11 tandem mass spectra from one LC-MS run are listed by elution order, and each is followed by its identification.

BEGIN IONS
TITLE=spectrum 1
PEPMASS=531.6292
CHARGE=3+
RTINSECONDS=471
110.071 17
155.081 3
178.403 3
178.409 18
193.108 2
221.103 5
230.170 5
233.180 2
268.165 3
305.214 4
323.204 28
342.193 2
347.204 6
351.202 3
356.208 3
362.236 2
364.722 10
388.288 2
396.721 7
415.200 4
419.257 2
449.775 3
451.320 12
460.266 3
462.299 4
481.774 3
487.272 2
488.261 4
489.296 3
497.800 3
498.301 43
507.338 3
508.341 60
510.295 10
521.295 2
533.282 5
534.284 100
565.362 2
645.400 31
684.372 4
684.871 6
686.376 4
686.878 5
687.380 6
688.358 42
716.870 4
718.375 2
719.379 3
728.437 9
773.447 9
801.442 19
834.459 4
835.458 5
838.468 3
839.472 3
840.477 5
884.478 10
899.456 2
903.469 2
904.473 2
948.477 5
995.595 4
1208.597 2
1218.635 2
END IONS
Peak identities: [(451.320, "y1"), (508.341, "y2"), (645.400, "y3"), (323.204, "y3^2"), (396.721, "y4^2"), (481.774, "y6^2"), (362.236, "b1"), (419.257, "b2"), (534.284, "b3"), (688.358, "b5"), (801.442, "b6"), (948.477, "b7"), (728.437, "y4-64"), (364.722, "y4-64^2"), (449.775, "y6-64^2"), (995.595, "y7-64"), (884.478, "b7-64"), (773.447, "a6"), (510.295, "parent-64^3"), (155.081, "internal-PG"), (268.165, "internal-PGL"), (415.200, "internal-PGLM[Oxidation]"), (110.071, "imm H"), (305.214, "whole tag")]
Best candidate: [TMTpro]-GGDPGLM[Oxidation]HGK[TMTpro] (0.99)
PTMs: a TMTpro tag on the N-terminus, oxidation on M7 and a TMTpro tag on K10
Monoisotopic mass: 1591.8638 Da
Explained intensity: 68%
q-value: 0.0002
Protein match: Retinol dehydrogenase 14 (RDH14, Q9HBH5)
Taxon: Homo sapiens
Neutral mass: 1591.866 Da
Residues whose order the peaks leave open: none

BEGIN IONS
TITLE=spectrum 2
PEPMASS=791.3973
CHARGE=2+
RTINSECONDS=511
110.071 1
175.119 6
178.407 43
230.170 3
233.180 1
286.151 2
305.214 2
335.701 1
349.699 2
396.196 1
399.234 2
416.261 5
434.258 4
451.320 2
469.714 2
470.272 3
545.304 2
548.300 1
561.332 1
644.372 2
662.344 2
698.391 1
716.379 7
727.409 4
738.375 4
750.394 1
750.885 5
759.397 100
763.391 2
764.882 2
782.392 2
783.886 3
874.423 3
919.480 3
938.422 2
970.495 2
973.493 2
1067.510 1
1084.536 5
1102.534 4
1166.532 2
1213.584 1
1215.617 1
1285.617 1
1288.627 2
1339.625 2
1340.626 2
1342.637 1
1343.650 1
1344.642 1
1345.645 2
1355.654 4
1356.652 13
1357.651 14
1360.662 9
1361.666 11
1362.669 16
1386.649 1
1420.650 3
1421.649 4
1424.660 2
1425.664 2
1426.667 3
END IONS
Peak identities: [(175.119, "y1"), (416.261, "y3"), (545.304, "y4"), (644.372, "y5"), (434.258, "b1"), (548.300, "b2"), (662.344, "b3"), (938.422, "b5"), (1166.532, "b7"), (286.151, "y2-17"), (399.234, "y3-17"), (727.409, "y6-64"), (970.495, "y8-64"), (1084.536, "y9-64"), (874.423, "b5-64"), (973.493, "b6-64"), (1102.534, "b7-64"), (1215.617, "b8-64"), (759.397, "parent-64^2"), (782.392, "parent-18^2"), (305.214, "whole tag")]
Best candidate: [TMTpro]-ENNEM[Oxidation]VELQR (0.90)
PTMs: a TMTpro tag on the N-terminus and oxidation on M5
Monoisotopic mass: 1580.7789 Da
Explained intensity: 45%
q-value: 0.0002
Protein match: Protein bicaudal D homolog 1 (BICD1, Q96G01)
Taxon: Homo sapiens
Neutral mass: 1580.780 Da
Residues whose order the peaks leave open: E4-M5, L8-Q9

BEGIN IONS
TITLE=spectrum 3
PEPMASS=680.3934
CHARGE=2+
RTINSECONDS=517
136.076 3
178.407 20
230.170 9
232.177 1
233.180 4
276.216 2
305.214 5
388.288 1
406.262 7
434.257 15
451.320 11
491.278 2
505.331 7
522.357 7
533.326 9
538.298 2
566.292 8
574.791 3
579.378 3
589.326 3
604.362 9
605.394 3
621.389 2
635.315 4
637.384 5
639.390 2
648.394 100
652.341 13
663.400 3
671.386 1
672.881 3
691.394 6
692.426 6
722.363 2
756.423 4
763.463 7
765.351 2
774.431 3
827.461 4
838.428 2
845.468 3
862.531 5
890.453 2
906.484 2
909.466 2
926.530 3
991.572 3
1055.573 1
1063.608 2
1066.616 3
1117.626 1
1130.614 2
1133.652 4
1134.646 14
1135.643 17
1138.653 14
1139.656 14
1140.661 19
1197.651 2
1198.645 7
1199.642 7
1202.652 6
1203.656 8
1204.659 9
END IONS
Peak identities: [(451.320, "y1"), (522.357, "y2"), (756.423, "y4"), (827.461, "y5"), (926.530, "y6"), (434.257, "b1"), (533.326, "b2"), (604.362, "b3"), (691.394, "b4"), (838.428, "b5"), (909.466, "b6"), (605.394, "y3-64"), (692.426, "y4-64"), (763.463, "y5-64"), (862.531, "y6-64"), (774.431, "b5-64"), (845.468, "b6-64"), (406.262, "a1"), (505.331, "a2"), (663.400, "a4"), (648.394, "parent-64^2"), (671.386, "parent-18^2"), (305.214, "whole tag")]
Best candidate: [TMTpro]-EVASM[Oxidation]AK[TMTpro] (0.99)
PTMs: a TMTpro tag on the N-terminus, oxidation on M5 and a TMTpro tag on K7
Monoisotopic mass: 1358.7725 Da
Explained intensity: 49%
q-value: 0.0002
Protein match: 2-oxoisovalerate dehydrogenase subunit beta, mitochondrial (BCKDHB, P21953)
Taxon: Homo sapiens
Neutral mass: 1358.772 Da
Residues whose order the peaks leave open: none

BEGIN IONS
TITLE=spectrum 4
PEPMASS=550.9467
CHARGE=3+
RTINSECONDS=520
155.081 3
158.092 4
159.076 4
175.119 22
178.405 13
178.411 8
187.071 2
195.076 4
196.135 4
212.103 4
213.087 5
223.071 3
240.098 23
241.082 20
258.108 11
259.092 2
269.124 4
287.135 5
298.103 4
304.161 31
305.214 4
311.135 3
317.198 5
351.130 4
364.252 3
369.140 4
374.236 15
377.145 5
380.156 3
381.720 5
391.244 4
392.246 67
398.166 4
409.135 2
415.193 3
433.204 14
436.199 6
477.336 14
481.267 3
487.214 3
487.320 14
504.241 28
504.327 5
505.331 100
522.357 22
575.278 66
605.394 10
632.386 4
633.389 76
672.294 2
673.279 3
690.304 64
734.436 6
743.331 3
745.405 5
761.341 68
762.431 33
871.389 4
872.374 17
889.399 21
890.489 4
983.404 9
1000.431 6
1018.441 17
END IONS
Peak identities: [(175.119, "y1"), (304.161, "y2"), (433.204, "y3"), (504.241, "y4"), (575.278, "y5"), (690.304, "y6"), (761.341, "y7"), (889.399, "y8"), (1018.441, "y9"), (392.246, "b1"), (505.331, "b2"), (633.389, "b3"), (762.431, "b4"), (890.489, "b5"), (158.092, "y1-17"), (287.135, "y2-17"), (415.193, "y3-18"), (487.214, "y4-17"), (672.294, "y6-18"), (673.279, "y6-17"), (743.331, "y7-18"), (871.389, "y8-18"), (872.374, "y8-17"), (436.199, "y8-18^2"), (1000.431, "y9-18"), (487.320, "b2-18"), (745.405, "b4-17"), (364.252, "a1"), (477.336, "a2"), (605.394, "a3"), (734.436, "a4"), (159.076, "internal-AD-28"), (187.071, "internal-AD"), (240.098, "internal-QE-18"), (241.082, "internal-EE-18"), (258.108, "internal-QE"), (259.092, "internal-EE"), (305.214, "whole tag")]
Best candidate: [TMTpro]-SLQEQADAAEER (0.99)
PTMs: a TMTpro tag on the N-terminus
Monoisotopic mass: 1649.8181 Da
Explained intensity: 84%
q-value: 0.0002
Protein match: Isoform 5 of Tropomyosin alpha-1 chain (TPM1, P09493-5)
Taxon: Homo sapiens
Neutral mass: 1649.818 Da
Residues whose order the peaks leave open: none

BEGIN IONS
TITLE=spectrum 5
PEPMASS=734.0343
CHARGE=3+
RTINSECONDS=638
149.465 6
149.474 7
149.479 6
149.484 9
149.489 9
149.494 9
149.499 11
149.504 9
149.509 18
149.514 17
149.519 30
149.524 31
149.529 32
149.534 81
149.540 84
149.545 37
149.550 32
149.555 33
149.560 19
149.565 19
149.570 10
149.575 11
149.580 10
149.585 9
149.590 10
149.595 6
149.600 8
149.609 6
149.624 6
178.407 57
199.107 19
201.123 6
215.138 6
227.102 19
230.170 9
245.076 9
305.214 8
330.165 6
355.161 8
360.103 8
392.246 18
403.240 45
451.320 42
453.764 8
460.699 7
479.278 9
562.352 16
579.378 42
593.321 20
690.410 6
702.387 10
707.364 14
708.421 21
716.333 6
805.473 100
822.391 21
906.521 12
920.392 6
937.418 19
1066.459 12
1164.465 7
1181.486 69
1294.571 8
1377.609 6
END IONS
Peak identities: [(451.320, "y1"), (579.378, "y2"), (708.421, "y3"), (805.473, "y4"), (403.240, "y4^2"), (906.521, "y5"), (453.764, "y5^2"), (392.246, "b1"), (479.278, "b2"), (593.321, "b3"), (707.364, "b4"), (822.391, "b5"), (937.418, "b6"), (1066.459, "b7"), (1181.486, "b8"), (1294.571, "b9"), (562.352, "y2-17"), (690.410, "y3-18"), (920.392, "b6-17"), (1164.465, "b8-17"), (1377.609, "b10-18"), (330.165, "internal-DLT"), (355.161, "internal-PEQ"), (360.103, "internal-DDE"), (305.214, "whole tag")]
Best candidate: [TMTpro]-SSNNDDEDLTPEQK[TMTpro] (0.99)
PTMs: a TMTpro tag on the N-terminus and a TMTpro tag on K14
Monoisotopic mass: 2199.0788 Da
Explained intensity: 42%
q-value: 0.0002
Neutral mass: 2199.081 Da
Residues whose order the peaks leave open: none

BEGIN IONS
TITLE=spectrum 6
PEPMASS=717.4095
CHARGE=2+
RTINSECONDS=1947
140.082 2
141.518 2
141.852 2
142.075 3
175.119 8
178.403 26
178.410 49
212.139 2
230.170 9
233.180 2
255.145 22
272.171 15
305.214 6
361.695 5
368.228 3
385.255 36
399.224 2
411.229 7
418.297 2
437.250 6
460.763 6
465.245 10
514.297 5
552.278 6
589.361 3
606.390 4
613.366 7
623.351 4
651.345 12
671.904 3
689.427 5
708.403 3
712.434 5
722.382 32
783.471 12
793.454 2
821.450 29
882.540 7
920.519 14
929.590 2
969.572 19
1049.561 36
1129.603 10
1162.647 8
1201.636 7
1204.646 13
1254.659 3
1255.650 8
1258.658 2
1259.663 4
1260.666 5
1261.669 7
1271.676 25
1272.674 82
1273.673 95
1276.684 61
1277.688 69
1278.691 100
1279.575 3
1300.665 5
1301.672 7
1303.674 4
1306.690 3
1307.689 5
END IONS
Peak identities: [(175.119, "y1"), (272.171, "y2"), (385.255, "y3"), (514.297, "y4"), (613.366, "y5"), (712.434, "y6"), (783.471, "y7"), (882.540, "y8"), (969.572, "y9"), (465.245, "b1"), (552.278, "b2"), (651.345, "b3"), (722.382, "b4"), (821.450, "b5"), (920.519, "b6"), (1049.561, "b7"), (1162.647, "b8"), (255.145, "y2-17"), (368.228, "y3-17"), (437.250, "a1"), (623.351, "a3"), (793.454, "a5"), (708.403, "parent-18^2"), (399.224, "internal-AVVE"), (305.214, "whole tag")]
Best candidate: [TMTpro]-C[Carbamidomethyl]SVAVVELPR (0.99)
PTMs: a TMTpro tag on the N-terminus and carbamidomethylation on C1
Monoisotopic mass: 1432.8033 Da
Explained intensity: 32%
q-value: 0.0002
Protein match: Low-density lipoprotein receptor-related protein 11 (LRP11, Q86VZ4)
Taxon: Homo sapiens
Neutral mass: 1432.804 Da
Residues whose order the peaks leave open: none

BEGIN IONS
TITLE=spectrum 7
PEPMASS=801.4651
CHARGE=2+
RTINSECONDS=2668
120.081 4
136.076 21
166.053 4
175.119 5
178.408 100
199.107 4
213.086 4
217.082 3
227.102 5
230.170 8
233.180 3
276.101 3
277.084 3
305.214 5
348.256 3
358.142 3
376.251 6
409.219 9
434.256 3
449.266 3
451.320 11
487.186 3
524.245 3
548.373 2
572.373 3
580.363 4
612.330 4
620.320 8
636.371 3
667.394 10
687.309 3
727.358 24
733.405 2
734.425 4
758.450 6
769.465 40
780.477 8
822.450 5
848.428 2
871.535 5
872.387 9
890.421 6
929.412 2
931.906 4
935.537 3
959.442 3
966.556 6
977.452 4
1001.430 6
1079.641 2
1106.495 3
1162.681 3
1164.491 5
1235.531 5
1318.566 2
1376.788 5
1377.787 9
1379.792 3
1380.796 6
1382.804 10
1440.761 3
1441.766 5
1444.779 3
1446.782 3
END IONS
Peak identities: [(451.320, "y1"), (580.363, "y2"), (667.394, "y3"), (780.477, "y4"), (966.556, "y5"), (1079.641, "y6"), (376.251, "b1"), (636.371, "b3"), (822.450, "b4"), (935.537, "b5"), (1162.681, "y7-64"), (572.373, "b3-64"), (758.450, "b4-64"), (871.535, "b5-64"), (348.256, "a1"), (769.465, "parent-64^2"), (305.214, "whole tag")]
Best candidate: [TMTpro]-AM[Oxidation]LWLSEK[TMTpro] (0.90)
PTMs: a TMTpro tag on the N-terminus, oxidation on M2 and a TMTpro tag on K8
Monoisotopic mass: 1600.9144 Da
Explained intensity: 26%
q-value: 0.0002
Protein match: ATP-dependent 6-phosphofructokinase, liver type (PFKL, P17858)
Taxon: Homo sapiens
Neutral mass: 1600.916 Da
Residues whose order the peaks leave open: none

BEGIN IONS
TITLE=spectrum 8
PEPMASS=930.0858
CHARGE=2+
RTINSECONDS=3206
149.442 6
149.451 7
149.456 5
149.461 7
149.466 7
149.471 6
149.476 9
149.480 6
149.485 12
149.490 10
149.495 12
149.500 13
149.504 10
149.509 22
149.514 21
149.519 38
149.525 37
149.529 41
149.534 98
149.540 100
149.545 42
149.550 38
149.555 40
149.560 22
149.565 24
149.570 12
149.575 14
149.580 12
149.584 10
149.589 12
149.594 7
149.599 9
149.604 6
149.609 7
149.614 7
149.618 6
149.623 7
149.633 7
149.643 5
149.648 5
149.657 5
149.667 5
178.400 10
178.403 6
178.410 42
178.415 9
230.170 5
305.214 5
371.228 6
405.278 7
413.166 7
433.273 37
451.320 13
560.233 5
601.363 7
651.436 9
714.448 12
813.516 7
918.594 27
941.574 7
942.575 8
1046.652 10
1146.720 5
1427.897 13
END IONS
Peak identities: [(451.320, "y1"), (651.436, "y3"), (918.594, "y6"), (1046.652, "y8"), (433.273, "b1"), (601.363, "b3"), (714.448, "b4"), (813.516, "b5"), (941.574, "b7"), (405.278, "a1"), (305.214, "whole tag"), (942.575, "b7 13C")]
Best candidate: [TMTpro]-QPALVGAPGLSIK[TMTpro] (0.90)
PTMs: a TMTpro tag on the N-terminus and a TMTpro tag on K13
Monoisotopic mass: 1858.1537 Da
Explained intensity: 15%
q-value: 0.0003
Protein match: Max-binding protein MNT (MNT, Q99583)
Taxon: Homo sapiens
Neutral mass: 1858.157 Da
Residues whose order the peaks leave open: P2-A3, G6-A7, P8-L10, S11-I12

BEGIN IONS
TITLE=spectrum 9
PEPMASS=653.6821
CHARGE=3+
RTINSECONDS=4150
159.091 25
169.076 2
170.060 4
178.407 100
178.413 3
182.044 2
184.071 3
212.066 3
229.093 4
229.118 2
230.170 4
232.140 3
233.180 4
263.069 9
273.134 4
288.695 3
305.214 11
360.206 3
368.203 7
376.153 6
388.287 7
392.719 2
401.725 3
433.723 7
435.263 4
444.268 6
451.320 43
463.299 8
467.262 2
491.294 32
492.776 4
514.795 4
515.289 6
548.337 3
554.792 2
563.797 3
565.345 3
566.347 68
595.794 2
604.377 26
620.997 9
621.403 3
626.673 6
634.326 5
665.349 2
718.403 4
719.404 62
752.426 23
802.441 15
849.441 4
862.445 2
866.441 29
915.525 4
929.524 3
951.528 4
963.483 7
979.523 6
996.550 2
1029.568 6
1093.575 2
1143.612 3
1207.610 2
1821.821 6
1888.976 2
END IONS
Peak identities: [(451.320, "y1"), (566.347, "y2"), (752.426, "y3"), (491.294, "b1"), (604.377, "b2"), (719.404, "b3"), (866.441, "b4"), (979.523, "b5"), (1093.575, "b6"), (1207.610, "b7"), (548.337, "y2-18"), (368.203, "y3-17^2"), (849.441, "y4-17"), (963.483, "y5-17"), (802.441, "b4-64"), (915.525, "b5-64"), (1029.568, "b6-64"), (1143.612, "b7-64"), (463.299, "a1"), (951.528, "a5"), (229.093, "internal-NN"), (229.118, "internal-LD"), (263.069, "internal-DM[Oxidation]"), (376.153, "internal-LDM[Oxidation]"), (159.091, "imm W"), (305.214, "whole tag")]
Best candidate: [TMTpro]-WLDM[Oxidation]LNNWDK[TMTpro] (0.99)
PTMs: a TMTpro tag on the N-terminus, oxidation on M4 and a TMTpro tag on K10
Monoisotopic mass: 1958.0217 Da
Explained intensity: 63%
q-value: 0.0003
Protein match: TBC1 domain family member 10A (TBC1D10A, Q9BXI6)
Taxon: Homo sapiens
Neutral mass: 1958.024 Da
Residues whose order the peaks leave open: none

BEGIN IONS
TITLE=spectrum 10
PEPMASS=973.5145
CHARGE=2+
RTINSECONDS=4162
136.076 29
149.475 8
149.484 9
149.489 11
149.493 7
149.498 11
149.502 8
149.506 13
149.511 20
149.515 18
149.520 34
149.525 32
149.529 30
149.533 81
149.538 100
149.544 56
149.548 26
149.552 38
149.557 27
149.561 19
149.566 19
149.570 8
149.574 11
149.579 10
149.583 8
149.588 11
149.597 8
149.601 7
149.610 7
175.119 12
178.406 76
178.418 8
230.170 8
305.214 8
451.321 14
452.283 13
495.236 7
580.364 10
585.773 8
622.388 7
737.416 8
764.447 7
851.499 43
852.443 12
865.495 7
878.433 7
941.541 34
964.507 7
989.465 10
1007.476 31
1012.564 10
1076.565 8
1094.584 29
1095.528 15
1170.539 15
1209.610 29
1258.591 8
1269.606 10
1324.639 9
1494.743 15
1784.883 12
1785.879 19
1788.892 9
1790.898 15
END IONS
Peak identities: [(175.119, "y1"), (851.499, "y7"), (1094.584, "y9"), (1209.610, "y10"), (1324.639, "y11"), (1494.743, "y13"), (452.283, "b1"), (622.388, "b3"), (737.416, "b4"), (852.443, "b5"), (1095.528, "b7"), (1258.591, "b8"), (1076.565, "y9-18"), (964.507, "parent-18^2"), (136.076, "imm Y"), (305.214, "whole tag")]
Best candidate: [TMTpro]-FGIDDQDYLVSLTR (0.99)
PTMs: a TMTpro tag on the N-terminus
Monoisotopic mass: 1945.0117 Da
Explained intensity: 21%
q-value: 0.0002
Protein match: Phosphatidylinositol 5-phosphate 4-kinase type-2 gamma (PIP4K2C, Q8TBX8)
Taxon: Homo sapiens
Neutral mass: 1945.014 Da
Residues whose order the peaks leave open: G2-I3, Q6-D7, L9-T13

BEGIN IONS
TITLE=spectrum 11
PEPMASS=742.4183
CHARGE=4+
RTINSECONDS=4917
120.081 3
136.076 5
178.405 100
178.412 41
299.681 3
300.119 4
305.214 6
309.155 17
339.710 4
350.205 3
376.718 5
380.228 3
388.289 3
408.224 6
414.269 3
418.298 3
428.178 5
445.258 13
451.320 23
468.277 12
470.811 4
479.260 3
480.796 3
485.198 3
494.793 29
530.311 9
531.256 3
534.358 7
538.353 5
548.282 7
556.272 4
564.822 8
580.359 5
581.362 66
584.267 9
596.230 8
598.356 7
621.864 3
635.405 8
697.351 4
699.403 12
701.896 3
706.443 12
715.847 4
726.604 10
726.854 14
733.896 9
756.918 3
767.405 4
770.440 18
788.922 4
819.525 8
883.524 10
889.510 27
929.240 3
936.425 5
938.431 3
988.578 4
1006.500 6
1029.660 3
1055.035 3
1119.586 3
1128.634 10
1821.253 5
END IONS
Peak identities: [(451.320, "y1"), (598.356, "y2"), (299.681, "y2^2"), (699.403, "y3"), (350.205, "y3^2"), (770.440, "y4"), (883.524, "y5"), (733.896, "y11^2"), (468.277, "b1"), (581.362, "b2"), (889.510, "b5"), (988.578, "b6"), (534.358, "y2-64"), (635.405, "y3-64"), (706.443, "y4-64"), (376.718, "y4-18^2"), (819.525, "y5-64"), (701.896, "y11-64^2"), (788.922, "y12-18^2"), (1128.634, "b8-18"), (300.119, "internal-PSD"), (309.155, "internal-PPN"), (408.224, "internal-PPNV"), (428.178, "internal-QPSD"), (479.260, "internal-PPNVA"), (485.198, "internal-PSDQG"), (584.267, "internal-PSDQGV"), (136.076, "imm Y"), (305.214, "whole tag")]
Best candidate: [TMTpro]-YLPPNVASLIQPSDQGVIATM[Oxidation]K[TMTpro] (0.90)
PTMs: a TMTpro tag on the N-terminus, oxidation on M21 and a TMTpro tag on K22
Monoisotopic mass: 2965.6444 Da
Explained intensity: 48%
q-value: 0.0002
Protein match: Jerky protein homolog-like (JRKL, Q9Y4A0)
Taxon: Homo sapiens
Neutral mass: 2965.644 Da
Residues whose order the peaks leave open: P3-N5, A7-Q11, P12-V17

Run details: The biological material was derived from Homo sapiens. For digestion, trypsin was used. The spectra come from Orbitrap Fusion Lumos, and fragmentation was by HCD.